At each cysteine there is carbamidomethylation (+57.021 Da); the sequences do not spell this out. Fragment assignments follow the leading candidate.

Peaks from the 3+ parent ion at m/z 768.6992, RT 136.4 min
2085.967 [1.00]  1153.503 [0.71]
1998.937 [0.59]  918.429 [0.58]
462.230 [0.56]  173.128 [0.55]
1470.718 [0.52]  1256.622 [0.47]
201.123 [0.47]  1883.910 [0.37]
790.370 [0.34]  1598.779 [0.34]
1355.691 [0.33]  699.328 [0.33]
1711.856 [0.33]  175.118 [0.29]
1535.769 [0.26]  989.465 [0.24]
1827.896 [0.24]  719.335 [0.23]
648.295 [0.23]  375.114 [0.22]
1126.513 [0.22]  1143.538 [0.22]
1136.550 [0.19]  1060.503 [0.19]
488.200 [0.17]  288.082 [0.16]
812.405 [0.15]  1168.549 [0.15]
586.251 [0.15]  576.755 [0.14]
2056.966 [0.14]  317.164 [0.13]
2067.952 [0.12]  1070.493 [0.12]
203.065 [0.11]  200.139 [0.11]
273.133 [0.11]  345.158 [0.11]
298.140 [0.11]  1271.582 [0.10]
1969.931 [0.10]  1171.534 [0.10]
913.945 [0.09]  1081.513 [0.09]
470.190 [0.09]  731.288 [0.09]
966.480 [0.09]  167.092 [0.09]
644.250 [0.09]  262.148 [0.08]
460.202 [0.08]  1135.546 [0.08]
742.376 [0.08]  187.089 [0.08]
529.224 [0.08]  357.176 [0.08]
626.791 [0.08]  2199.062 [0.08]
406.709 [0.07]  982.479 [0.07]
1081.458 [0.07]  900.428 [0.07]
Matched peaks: none made
Possible identities: no reliable match

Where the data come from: Material from Arabidopsis thaliana was analysed. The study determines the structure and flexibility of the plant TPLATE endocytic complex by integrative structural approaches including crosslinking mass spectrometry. Proteins were proteolysed with trypsin. Method used for fragmentation: HCD.